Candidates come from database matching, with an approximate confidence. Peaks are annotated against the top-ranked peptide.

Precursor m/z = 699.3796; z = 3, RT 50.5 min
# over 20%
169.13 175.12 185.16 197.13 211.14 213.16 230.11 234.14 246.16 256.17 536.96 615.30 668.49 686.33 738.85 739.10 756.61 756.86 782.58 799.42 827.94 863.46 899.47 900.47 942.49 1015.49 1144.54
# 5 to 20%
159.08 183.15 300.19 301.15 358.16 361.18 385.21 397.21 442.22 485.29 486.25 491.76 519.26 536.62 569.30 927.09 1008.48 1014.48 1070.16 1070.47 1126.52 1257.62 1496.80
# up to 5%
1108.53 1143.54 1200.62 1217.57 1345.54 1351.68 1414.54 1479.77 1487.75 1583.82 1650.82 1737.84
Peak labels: 234.14 [y2+ +SK], 397.21 [y3+ +Y], 1496.80 [y13+], 1583.82 [y14+ +S], 827.94 [y15++ +A], 863.46 [y16++ +A], 942.49 [y18++ +SA], 213.16 [b2+ +LV], 300.19 [b3+ +S], 1479.77 [y13-NH3+], 185.16 [a2+], 230.11 [internal SAA], 385.21 [internal SPSL]
Assignment: LVSAAASPSLIRETTTTYSK
Certainty: 90%
PTMs: none
Elemental formula: C91H154N24O32
Calculated monoisotopic mass: 2095.1161 Da
Error: +0.4 ppm
Bond coverage: 8 of 19
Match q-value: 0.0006
Taxon: Mus musculus
Order not shown by the fragments: L1-V2, P8-T17, S19-K20

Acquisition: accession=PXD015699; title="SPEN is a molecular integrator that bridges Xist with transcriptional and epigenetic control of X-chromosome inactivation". This one is from Mus musculus. Conditions of this sample: material: nuclear extract; extract: GFP-trap immunoprecipitate. The enzyme used for digestion was trypsin. The mass spectrometer used was Q Exactive HF-X, with HCD as the fragmentation method.